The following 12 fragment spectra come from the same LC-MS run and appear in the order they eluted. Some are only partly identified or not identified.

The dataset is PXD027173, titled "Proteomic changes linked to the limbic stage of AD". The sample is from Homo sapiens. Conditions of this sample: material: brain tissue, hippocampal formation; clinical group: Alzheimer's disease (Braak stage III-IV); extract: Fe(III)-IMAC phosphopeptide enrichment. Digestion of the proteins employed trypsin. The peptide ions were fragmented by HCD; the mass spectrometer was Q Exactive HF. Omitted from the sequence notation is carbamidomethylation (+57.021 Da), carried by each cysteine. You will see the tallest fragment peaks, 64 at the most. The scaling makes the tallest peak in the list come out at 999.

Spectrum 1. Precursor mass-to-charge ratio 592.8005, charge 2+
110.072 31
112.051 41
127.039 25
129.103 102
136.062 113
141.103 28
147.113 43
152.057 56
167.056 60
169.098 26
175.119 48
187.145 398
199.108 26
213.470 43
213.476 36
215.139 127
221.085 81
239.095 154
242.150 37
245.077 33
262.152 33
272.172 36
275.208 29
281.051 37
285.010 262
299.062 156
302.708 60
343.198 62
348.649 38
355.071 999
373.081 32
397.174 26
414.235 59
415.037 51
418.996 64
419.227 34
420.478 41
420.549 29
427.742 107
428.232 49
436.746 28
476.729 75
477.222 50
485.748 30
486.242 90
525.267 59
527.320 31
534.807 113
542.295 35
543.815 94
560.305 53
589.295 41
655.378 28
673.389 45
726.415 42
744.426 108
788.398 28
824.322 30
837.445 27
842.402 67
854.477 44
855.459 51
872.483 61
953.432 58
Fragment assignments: a2 = 187.145, b2 = 215.139, y7-H3PO4 = 744.426, y1-H2O = 129.103, precursor-H3PO4 2+ = 543.815, y8-H2O 2+ = 476.729, y7 = 842.402, b3 = 343.198, y8-H3PO4 = 872.483, b4 = 414.235, y8-NH3 = 953.432, y5-H3PO4 = 560.305, y8-NH3 2+ = 477.222, y6-H3PO4 = 673.389, y1 = 147.113, b5 = 527.320, y2 = 275.208, y8-H3PO4 2+ = 436.746
Best hit: TLQALS(ph)SEKK
Match confidence: low, 50%
Not ruled out: TLQALSS(ph)EKK (low, 45%)
Positional isomers that this scan does not fully resolve.

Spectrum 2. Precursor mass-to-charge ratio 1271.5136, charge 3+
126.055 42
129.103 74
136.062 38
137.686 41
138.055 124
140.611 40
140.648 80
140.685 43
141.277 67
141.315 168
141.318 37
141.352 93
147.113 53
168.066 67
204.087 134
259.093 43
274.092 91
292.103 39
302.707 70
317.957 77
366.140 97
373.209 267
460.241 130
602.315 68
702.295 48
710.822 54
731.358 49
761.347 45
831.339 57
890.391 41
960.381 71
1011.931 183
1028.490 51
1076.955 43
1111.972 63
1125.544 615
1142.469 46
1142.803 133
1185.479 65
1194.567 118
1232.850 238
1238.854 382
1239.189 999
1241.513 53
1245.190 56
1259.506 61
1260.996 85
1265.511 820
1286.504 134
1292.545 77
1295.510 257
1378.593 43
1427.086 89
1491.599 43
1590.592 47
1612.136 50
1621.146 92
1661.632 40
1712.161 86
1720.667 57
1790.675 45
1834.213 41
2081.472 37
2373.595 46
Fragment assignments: precursor-H3PO4 3+ iso1 = 1239.189, precursor-H2O 3+ = 1265.511, y11 = 1125.544, precursor-H3PO4 3+ = 1238.854, y3 = 373.209, b24-H3PO4 2+ = 1295.510, y19 2+ = 1011.931, y32 3+ iso1 = 1142.803, y4 = 460.241, y12-H3PO4 = 1194.567, y27 2+ = 1427.086, b32-NH3 2+ = 1712.161, b23 2+ = 1260.996, y12 = 1292.545, y1-H2O = 129.103, b8 = 960.381, y6 = 602.315, y33 3+ = 1185.479, y21 2+ = 1111.972, b7 = 831.339, b32 2+ = 1720.667, y13 2+ = 710.822, y1 = 147.113, y10 = 1028.490, y30-NH3 2+ = 1612.136, y7 = 731.358, b6 = 702.295, b14 = 1590.592, y32 3+ = 1142.469, y14 2+ = 761.347, b16 = 1790.675, b2 = 259.093, y28 2+ = 1491.599, y16 2+ = 890.391, b15 = 1661.632
Best hit: EEEGKEEEGGEEEEAEGGEEETKS(ph)PPAEEAASPEK
Match confidence: high, 99%
Formula: C150H231N38O76P | Intensity explained: 71% | Order not shown by the fragments: G4-E6, G9-E14, G17-E19, P26-E28, P33-E34

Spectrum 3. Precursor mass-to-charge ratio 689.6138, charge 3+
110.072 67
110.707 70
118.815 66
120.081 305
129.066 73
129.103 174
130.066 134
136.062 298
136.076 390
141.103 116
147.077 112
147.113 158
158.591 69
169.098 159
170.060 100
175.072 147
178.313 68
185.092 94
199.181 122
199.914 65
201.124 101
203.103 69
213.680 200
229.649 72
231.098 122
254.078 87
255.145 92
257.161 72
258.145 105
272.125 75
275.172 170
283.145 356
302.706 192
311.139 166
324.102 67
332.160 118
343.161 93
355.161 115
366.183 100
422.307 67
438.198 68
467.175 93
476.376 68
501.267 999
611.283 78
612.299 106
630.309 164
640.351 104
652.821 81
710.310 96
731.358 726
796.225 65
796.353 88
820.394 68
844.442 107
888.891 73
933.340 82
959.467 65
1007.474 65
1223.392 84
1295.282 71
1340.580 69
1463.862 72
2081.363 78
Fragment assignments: y4 = 501.267, y6 = 731.358, Y immonium = 136.076, y1-H2O = 129.103, y2 = 275.172, y5 = 630.309, internal-PA = 169.098, y1 = 147.113, b2 = 175.072, internal-TE = 231.098, internal-PAY = 332.160, internal-PA-CO = 141.103, internal-PEQ = 355.161, a2 = 147.077, y7 = 844.442, y5-H2O = 612.299, y2-NH3 = 258.145, y6 2+ = 366.183, internal-SP = 185.092, b4 = 343.161, b11 = 1223.392, b3 = 272.125, y2-H2O = 257.161, internal-TE-CO = 203.103, internal-YC = 324.102, y8 = 959.467
Best hit: SSPAYCTS(ph)SSDITEPEQK
Match confidence: very low, 35%
Not ruled out: SSPAYCTSS(ph)SDITEPEQK (very low, 25%); SSPAYCT(ph)SSSDITEPEQK (very low, 20%); SSPAYCTSSS(ph)DITEPEQK (very low, 10%)
Positional isomers that this scan does not fully resolve.

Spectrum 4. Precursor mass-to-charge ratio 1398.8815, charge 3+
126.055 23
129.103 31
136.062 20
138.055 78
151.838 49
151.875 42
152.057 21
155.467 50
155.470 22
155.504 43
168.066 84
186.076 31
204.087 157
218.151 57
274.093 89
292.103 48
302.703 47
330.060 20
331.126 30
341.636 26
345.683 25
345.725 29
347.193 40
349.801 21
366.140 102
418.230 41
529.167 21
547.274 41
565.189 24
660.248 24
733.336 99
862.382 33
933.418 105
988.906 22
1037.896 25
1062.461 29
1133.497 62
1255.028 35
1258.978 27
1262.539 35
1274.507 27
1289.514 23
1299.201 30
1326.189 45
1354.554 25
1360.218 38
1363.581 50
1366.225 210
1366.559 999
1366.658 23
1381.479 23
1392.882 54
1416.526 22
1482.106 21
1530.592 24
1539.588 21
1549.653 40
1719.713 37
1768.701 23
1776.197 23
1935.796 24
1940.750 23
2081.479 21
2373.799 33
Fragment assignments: precursor-H3PO4 3+ = 1366.225, y9 = 933.418, y7 = 733.336, y11 = 1133.497, y2 = 218.151, precursor-H2O 3+ = 1392.882, y13 = 1363.581, y4 = 418.230, y5 = 547.274, y15 = 1549.653, y3 = 347.193, y12 = 1262.539, y8 = 862.382, y1-H2O = 129.103, b3 = 331.126, y10 = 1062.461, b23 2+ = 1258.978, b24-H3PO4 2+ = 1274.507, y28-NH3 2+ = 1530.592, y18 = 1935.796, b6 = 660.248, b26 2+ = 1416.526
Best hit: SDQAEEGGSEKEGSS(ph)EKEEGEQEEGETEAEAEGEEAEAK
Match confidence: very low, 30%
Not ruled out: SDQAEEGGSEKEGS(ph)SEKEEGEQEEGETEAEAEGEEAEAK (very low, 30%); SDQAEEGGS(ph)EKEGSSEKEEGEQEEGETEAEAEGEEAEAK (very low, 30%)
Positional isomers that this scan does not fully resolve.

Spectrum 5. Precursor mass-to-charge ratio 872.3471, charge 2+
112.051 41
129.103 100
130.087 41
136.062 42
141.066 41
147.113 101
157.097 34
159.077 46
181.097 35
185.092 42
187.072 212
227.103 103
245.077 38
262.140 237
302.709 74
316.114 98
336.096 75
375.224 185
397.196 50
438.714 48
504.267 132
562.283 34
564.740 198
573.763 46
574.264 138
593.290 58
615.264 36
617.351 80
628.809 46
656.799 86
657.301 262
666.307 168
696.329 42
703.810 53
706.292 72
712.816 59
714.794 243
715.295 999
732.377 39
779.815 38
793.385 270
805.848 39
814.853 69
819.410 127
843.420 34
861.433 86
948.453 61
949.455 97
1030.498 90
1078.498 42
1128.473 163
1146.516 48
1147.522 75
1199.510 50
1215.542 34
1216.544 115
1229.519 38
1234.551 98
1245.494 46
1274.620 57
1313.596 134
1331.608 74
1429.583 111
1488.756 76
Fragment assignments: y12 2+ = 714.794, y2 = 262.140, b2 = 187.072, y3 = 375.224, y4 = 504.267, y7 = 819.410, y1 = 147.113, y1-H2O = 129.103, b3 = 316.114, y5 = 617.351, y8 = 948.453, y10-H3PO4 = 1146.516, a2 = 159.077, y10-H3PO4 2+ = 573.763, y1-NH3 = 130.087, y6 = 732.377
Best hit: ADEPSS(ph)EESDLEIDK
Match confidence: fairly high, 95%
Not ruled out: ADEPS(ph)SEESDLEIDK (very low, 5%)
Positional isomers that this scan does not fully resolve.
Formula: C67H107N16O36P | Intensity explained: 28% | Order not shown by the fragments: A1-D2, P4-E7

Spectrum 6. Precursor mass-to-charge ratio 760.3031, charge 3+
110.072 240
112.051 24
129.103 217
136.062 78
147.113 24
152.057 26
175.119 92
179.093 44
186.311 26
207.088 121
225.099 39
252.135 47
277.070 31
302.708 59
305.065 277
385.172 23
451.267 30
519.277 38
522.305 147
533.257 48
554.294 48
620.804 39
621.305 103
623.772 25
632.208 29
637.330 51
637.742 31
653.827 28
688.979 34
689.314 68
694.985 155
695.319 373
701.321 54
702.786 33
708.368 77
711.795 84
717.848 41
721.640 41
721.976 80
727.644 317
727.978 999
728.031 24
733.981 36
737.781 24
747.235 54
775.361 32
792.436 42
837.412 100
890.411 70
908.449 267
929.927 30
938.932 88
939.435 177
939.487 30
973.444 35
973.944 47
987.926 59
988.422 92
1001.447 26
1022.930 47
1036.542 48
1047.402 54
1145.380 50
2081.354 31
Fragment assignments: precursor-H3PO4 3+ = 727.644, b2 = 305.065, y8 = 908.449, H immonium = 110.072, y17-H3PO4 2+ iso1 = 939.435, y4 = 522.305, b2-H3PO4 = 207.088, y7 = 837.412, y1 = 175.119, y17 2+ iso1 = 988.422, y17-H3PO4 2+ = 938.932, y6 = 708.368, y16-H3PO4 2+ = 890.411, y17 2+ = 987.926, b6 = 747.235, y5 = 637.330, b10-H3PO4 = 1145.380, y10 2+ = 554.294, y9 = 1036.542, y13-H3PO4 2+ = 717.848, y14-H3PO4 2+ = 775.361, a2 = 277.070, y3 = 451.267, b5 = 632.208
Best hit: HS(ph)PTEDEES(ph)AKAEADAYIR
Match confidence: high, 99%
Formula: C88H137N25O42P2 | Intensity explained: 44% | Order not shown by the fragments: H1-S2, P3-E5, E7-S9, Y17-I18

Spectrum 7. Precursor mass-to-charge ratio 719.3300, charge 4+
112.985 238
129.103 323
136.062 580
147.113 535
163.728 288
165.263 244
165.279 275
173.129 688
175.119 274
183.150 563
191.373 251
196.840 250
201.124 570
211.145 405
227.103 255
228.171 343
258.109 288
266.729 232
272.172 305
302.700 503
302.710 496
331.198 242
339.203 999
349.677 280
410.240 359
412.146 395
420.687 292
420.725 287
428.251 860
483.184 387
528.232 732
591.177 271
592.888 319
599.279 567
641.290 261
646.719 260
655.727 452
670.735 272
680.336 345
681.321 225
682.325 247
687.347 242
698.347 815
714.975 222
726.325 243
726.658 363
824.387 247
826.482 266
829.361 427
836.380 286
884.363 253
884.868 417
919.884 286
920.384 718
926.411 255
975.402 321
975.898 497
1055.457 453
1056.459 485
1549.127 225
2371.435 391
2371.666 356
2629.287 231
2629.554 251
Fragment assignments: internal-PLQ = 339.203, y4 = 428.251, b7 = 698.347, y9 2+ = 528.232, b6 = 599.279, y1 = 147.113, y19-NH3 2+ iso1 = 975.898, y9 iso1 = 1056.459, y9 = 1055.457, y7 = 829.361, y17 2+ iso1 = 884.868, b4-NH3 = 412.146, b5-NH3 = 483.184, y21 3+ iso1 = 726.658, y4-H2O = 410.240, b7-H2O = 680.336, y1-H2O = 129.103, y19-NH3 2+ = 975.402, b2 = 258.109, y18 2+ = 919.884, y17 2+ = 884.363, y21 3+ = 726.325, y3 = 331.198, b7-NH3 = 681.321
Best hit: QENGAVVPLQAGDGEEGPAPEPHS(ph)PPSK
Match confidence: fairly high, 90%
Formula: C119H185N34O47P | Intensity explained: 45% | Order not shown by the fragments: Q1-E2, N3-V6, P8-Q10, G12-A19, P20-E21, P22-S24, P26-S27

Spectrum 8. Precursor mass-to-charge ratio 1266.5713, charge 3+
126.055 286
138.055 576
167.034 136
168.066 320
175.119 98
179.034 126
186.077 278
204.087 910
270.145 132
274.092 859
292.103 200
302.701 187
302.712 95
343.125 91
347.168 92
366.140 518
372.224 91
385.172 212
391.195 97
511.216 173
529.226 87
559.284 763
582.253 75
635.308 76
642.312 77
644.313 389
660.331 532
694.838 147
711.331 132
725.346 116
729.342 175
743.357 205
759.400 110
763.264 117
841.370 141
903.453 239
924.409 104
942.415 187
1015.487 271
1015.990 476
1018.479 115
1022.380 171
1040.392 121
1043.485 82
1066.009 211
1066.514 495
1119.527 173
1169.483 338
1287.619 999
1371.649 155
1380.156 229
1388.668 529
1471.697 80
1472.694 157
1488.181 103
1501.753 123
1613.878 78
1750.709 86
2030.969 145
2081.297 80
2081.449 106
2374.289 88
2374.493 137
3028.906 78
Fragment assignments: y13 = 1287.619, y5 = 559.284, y6 = 660.331, y14 = 1388.668, y22 2+ iso1 = 1066.514, y21 2+ iso1 = 1015.990, y13 2+ = 644.313, y21 2+ = 1015.487, y9 = 903.453, internal-PATD = 385.172, y22 2+ = 1066.009, b11-H3PO4 = 942.415, y11 = 1119.527, b11-H2O = 1022.380, y14-NH3 = 1371.649, y14 2+ = 694.838, b10-H3PO4 = 841.370, internal-PAT = 270.145, y15 = 1501.753, b11 = 1040.392, b8-H2O = 763.264, y10 = 1018.479, y7 = 759.400, y1 = 175.119, y3 = 391.195, internal-PATDGS = 529.226, b19-H2O = 1750.709, y13-H2O 2+ = 635.308
Best hit: SAT(ph)PATDGSATPATDGSVTPATDGSITPATDGSVTPATDR
Match confidence: low, 50%
Not ruled out: S(ph)ATPATDGSATPATDGSVTPATDGSITPATDGSVTPATDR (very low, 20%); SATPAT(ph)DGSATPATDGSVTPATDGSITPATDGSVTPATDR (very low, 15%); anything else (very low, 15%)
Positional isomers that this scan does not fully resolve.

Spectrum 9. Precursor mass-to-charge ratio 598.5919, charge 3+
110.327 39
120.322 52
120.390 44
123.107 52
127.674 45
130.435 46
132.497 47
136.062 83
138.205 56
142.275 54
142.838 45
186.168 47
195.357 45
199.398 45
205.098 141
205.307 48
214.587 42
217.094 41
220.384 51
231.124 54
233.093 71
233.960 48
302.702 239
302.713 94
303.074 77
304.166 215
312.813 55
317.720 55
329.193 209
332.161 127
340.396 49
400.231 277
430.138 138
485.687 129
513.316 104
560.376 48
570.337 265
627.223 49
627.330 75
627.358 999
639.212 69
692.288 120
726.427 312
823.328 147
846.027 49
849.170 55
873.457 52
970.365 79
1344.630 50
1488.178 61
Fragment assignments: y7 = 627.358, y8 = 726.427, y4 = 400.231, y6 = 570.337, y3 = 329.193, b8-H3PO4 = 823.328, b3 = 430.138, b3-H3PO4 = 332.161, b7-H3PO4 = 692.288, y5 = 513.316, b9-H3PO4 = 970.365, a2 = 303.074, b2-H3PO4 = 233.093, y9 = 873.457
Best hit: S(ph)YVSSGEMM(ox)VGGLAPGR
Match confidence: high, 98%
Formula: C71H117N20O28PS2 | Intensity explained: 55% | Order not shown by the fragments: S1-V3, S4-M8, P15-R17

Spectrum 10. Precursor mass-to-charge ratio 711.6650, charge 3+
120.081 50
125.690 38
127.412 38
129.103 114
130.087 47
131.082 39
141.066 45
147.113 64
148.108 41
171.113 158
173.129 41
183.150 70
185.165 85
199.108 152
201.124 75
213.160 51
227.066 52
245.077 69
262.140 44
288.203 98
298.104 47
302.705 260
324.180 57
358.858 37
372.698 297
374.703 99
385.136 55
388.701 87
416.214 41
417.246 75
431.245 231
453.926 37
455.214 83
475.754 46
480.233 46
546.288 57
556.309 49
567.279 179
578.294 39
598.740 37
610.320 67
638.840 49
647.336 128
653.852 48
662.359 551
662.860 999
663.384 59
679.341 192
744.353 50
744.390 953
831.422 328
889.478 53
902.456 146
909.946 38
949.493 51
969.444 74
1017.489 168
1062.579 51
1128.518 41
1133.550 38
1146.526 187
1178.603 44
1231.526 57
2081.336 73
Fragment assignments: y6 = 744.390, y7 = 831.422, y6 2+ = 372.698, b7-H3PO4 = 679.341, y10 = 1146.526, y9 = 1017.489, a2 = 171.113, b2 = 199.108, y8 = 902.456, y5 = 647.336, y2 = 288.203, internal-PIED = 455.214, y3 = 417.246, b9-H2O = 969.444, internal-ED = 245.077, b6 = 610.320, b11 = 1231.526, y4 = 546.288, b9-H3PO4 = 889.478, internal-ED-H2O = 227.066, y7 2+ = 416.214, y10-H2O = 1128.518, b11-H3PO4 = 1133.550
Best hit: TPPSNLS(ph)PIEDASPTEELR
Match confidence: high, 99%
Formula: C87H142N23O37P | Intensity explained: 46% | Order not shown by the fragments: T1-P2, P3-L6, S7-I9, L18-R19

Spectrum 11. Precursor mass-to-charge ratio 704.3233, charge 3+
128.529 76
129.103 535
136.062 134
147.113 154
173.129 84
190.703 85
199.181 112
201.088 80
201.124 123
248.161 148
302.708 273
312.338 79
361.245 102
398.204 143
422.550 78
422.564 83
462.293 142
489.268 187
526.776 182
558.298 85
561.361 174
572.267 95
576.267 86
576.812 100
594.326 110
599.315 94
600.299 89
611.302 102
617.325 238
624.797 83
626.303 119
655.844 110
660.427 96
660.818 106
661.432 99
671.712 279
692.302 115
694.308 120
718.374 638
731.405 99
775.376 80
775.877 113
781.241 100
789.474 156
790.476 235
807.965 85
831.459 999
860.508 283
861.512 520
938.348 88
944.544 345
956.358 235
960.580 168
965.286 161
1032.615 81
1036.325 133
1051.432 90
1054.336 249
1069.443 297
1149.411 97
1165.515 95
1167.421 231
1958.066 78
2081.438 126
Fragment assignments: y7 = 831.459, y6 = 718.374, y1-H2O = 129.103, y8 = 944.544, b11-H3PO4 = 1069.443, b10 = 1054.336, y5 = 617.325, b10-H3PO4 = 956.358, b11 = 1167.421, y4 = 489.268, b9-H2O = 965.286, y1 = 147.113, b10-H2O = 1036.325, b7 = 781.241, b11-H2O = 1149.411, y5-H2O = 599.315, y5-NH3 = 600.299
Best hit: S(ph)PSQGDEDSALILTQDNLK
Match confidence: medium, 75%
Not ruled out: SPS(ph)QGDEDSALILTQDNLK (very low, 15%)
Positional isomers that this scan does not fully resolve.

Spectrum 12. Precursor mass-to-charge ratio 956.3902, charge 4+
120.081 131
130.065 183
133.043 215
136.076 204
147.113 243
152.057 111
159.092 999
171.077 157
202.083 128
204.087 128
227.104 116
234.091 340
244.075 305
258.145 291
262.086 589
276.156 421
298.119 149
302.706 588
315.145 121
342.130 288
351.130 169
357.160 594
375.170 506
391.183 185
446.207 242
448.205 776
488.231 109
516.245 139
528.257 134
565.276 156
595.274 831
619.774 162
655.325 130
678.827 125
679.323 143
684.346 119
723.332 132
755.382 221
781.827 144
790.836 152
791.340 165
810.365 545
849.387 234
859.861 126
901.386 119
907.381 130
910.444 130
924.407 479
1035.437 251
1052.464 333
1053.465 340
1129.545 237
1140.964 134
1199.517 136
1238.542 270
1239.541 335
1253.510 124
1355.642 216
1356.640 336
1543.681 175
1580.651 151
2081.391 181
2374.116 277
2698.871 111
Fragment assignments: W immonium = 159.092, y5 = 595.274, y4 = 448.205, b3-H2O = 357.160, b2 = 262.086, y7 = 810.365, b3 = 375.170, y8 = 924.407, y2 = 276.156, y9 iso1 = 1053.465, a2 = 234.091, b13 iso1 = 1356.640, y10 iso1 = 1239.541, y9 = 1052.464, b2-H2O = 244.075, y2-H2O = 258.145, internal-PED = 342.130, y10 = 1238.542, y9-NH3 = 1035.437, y1 = 147.113, b4 = 446.207, b11 = 1129.545, b13 = 1355.642, a1 = 133.043, Y immonium = 136.076, y3 = 391.183, y10 2+ = 619.774, b11 2+ = 565.276, y13-NH3 2+ = 781.827, y6 = 723.332, F immonium = 120.081, y8-NH3 = 907.381, b7-H2O = 655.325, internal-NS = 202.083, internal-WQ = 315.145, internal-PE = 227.104
Best hit: CTIAGVAYGHVPEPEDYGCS(ph)PDEWQNSQFGDEK
Match confidence: fairly high, 90%
Formula: C161H229N42O61PS2 | Intensity explained: 71% | Order not shown by the fragments: C1-T2, G5-V11, P12-E13, P14-E23